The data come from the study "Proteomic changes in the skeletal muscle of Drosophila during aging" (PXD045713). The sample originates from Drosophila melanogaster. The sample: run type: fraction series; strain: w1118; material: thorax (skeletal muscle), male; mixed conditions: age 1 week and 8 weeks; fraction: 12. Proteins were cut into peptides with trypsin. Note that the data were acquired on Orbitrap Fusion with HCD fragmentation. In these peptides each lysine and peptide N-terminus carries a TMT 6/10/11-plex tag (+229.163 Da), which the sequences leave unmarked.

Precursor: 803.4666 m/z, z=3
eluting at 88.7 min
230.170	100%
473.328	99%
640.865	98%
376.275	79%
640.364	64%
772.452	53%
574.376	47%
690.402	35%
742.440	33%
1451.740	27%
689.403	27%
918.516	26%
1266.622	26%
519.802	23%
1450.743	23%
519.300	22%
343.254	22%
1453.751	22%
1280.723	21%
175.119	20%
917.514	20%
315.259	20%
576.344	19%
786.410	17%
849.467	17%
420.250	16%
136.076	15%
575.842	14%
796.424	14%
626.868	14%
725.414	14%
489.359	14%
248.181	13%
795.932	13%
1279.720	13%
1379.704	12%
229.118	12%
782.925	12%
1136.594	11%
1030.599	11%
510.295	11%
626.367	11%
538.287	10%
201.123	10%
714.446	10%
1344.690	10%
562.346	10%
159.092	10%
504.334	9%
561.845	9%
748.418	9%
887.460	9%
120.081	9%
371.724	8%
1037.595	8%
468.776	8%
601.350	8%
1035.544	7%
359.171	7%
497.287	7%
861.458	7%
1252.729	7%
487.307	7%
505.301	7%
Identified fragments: y1 376.275, y2 473.328, y3 574.376, y4 689.403, y6 917.514, y7 1030.599, b4 742.440, b4^2 371.724, b5^2 420.250, b6^2 468.776, b7 1037.595, b7^2 519.300, b8^2 575.842, b9 1279.720, b9^2 640.364, b4-NH3 725.414, b7-H2O^2 510.295, a4 714.446, internal PPTIE 538.287, whole tag 230.170, b7^2+i 519.802, b8^2+i 576.344, b9^2+i 640.865
Hits:
1) REVQPPTIEVIDLDTPK (99%)
PTMs: only the fixed ones; Elemental formula: C102[13C]8H184N24[15N]2O33; Calculated monoisotopic mass: 2407.3728 Da; Cleavages seen: 12 of 16; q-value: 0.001; Protein: Embryonic polarity protein dorsal (dl, P15330); Taxon: Drosophila melanogaster; Observed mass: 2407.378 Da; Stretches of unproven order: R1-Q4, D12-L13